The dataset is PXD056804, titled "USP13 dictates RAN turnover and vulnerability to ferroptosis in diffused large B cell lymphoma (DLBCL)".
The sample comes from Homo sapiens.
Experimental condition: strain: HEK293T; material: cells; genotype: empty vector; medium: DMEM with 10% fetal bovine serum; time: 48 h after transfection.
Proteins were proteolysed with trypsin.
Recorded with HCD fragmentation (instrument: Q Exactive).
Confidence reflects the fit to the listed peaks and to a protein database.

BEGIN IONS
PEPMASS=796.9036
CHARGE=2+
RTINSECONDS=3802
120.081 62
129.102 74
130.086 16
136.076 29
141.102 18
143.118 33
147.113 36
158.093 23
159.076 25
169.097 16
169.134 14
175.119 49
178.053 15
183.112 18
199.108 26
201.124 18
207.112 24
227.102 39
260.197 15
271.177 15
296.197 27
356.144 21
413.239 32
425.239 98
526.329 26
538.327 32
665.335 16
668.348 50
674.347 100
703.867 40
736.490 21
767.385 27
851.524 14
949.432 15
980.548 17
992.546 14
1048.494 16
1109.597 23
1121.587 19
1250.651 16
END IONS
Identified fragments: y1 at 175.119, y6 at 736.490, y8 at 980.548, y9 at 1109.597, y11++ at 668.348, y12++ at 703.867, y1-NH3 at 158.093, y2-NH3 at 271.177, a2 at 159.076, internal PEE at 356.144
Potential peptides: {"ADAPEEEDHVLVLR": "99%"}
Modified residues: none
Calculated monoisotopic mass: 1591.7842 Da
Matched intensity: 24%
Cleavages seen: 6 of 13
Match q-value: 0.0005
Protein match: Protein disulfide-isomerase (P4HB, P07237)
Location: 17-30
Organism: Homo sapiens
Measured neutral mass: 1591.793 Da
Stretches of unproven order: A1-D2, P4-E5, E7-D8, H9-L13